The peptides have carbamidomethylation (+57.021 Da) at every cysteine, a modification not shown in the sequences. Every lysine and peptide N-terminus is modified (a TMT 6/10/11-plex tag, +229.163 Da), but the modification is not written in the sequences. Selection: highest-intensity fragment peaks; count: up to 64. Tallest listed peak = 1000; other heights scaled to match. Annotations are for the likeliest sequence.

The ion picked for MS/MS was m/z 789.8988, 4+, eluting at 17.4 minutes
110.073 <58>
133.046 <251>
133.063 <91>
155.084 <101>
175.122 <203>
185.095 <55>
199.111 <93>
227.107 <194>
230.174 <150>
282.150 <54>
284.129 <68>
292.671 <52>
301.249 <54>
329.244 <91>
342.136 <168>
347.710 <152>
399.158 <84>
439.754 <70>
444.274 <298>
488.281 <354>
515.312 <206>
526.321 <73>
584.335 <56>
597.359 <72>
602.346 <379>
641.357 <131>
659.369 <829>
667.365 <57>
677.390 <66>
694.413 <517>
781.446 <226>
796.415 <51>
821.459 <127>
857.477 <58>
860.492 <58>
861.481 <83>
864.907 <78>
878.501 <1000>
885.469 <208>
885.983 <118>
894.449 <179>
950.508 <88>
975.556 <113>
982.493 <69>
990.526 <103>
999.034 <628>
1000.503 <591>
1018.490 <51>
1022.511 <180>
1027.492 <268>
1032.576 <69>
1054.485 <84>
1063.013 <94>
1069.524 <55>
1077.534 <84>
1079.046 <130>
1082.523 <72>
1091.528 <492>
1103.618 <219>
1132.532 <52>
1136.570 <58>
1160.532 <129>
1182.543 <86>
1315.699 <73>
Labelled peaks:
| m/z | ion |
|---|---|
| 110.073 | imm. H |
| 133.046 | imm. C(cam) |
| 155.084 | internal GP |
| 175.122 | y1 |
| 185.095 | internal PS |
| 199.111 | internal PE-28 |
| 227.107 | internal PE |
| 230.174 | whole tag |
| 282.150 | internal PPS |
| 284.129 | internal GPE |
| 301.249 | a1 |
| 329.244 | b1 |
| 342.136 | internal PED |
| 347.710 | y6^2+ |
| 399.158 | internal GPED |
| 439.754 | y8^2+ |
| 444.274 | b2 |
| 488.281 | y9^2+ |
| 515.312 | b3 |
| 526.321 | y4 |
| 584.335 | b4-18 |
| 597.359 | y5 |
| 602.346 | b4 |
| 641.357 | b5-18 |
| 659.369 | b5 |
| 677.390 | y6-17 |
| 694.413 | y6 |
| 781.446 | y7 |
| 821.459 | y16^2+ |
| 857.477 | a7 |
| 860.492 | y8-18 |
| 861.481 | y8-17 |
| 864.907 | b14^2+ |
| 878.501 | y8 |
| 885.469 | b7 |
| 885.983 | y17^2+ |
| 950.508 | y18^2+ |
| 975.556 | y9 |
| 982.493 | b8-18 |
| 990.526 | y19-17^2+ |
| 999.034 | y19^2+ |
| 1000.503 | b8 |
| 1018.490 | b17-18^2+ |
| 1027.492 | b17^2+ |
| 1032.576 | y10 |
| 1063.013 | b18^2+ |
| 1079.046 | y20^2+ |
| 1082.523 | b19-18^2+ |
| 1091.528 | b19^2+ |
| 1103.618 | y11 |
| 1132.532 | a9 |
| 1136.570 | y21^2+ |
| 1160.532 | b9 |
| 1315.699 | y13 |
Candidate: VDASGPEDCPEEGRLPDAGPPSPATHLR
Match confidence: 0.99
Modifications: only the fixed ones
Calculated monoisotopic mass: 3155.5145 Da
Mass error: +16.3 ppm
Cleavages seen: 22 of 27
Measured neutral mass: 3155.566 Da
Order not shown by the fragments: P6-E7, G13-R14, P16-D17, T25-L27

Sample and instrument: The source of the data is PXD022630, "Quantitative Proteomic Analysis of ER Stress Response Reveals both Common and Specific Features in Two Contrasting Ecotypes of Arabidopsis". Source species: Arabidopsis thaliana. Sample details: material: whole seedlings. The proteins had been digested by trypsin. Tandem mass spectra were obtained on Q Exactive by means of HCD fragmentation.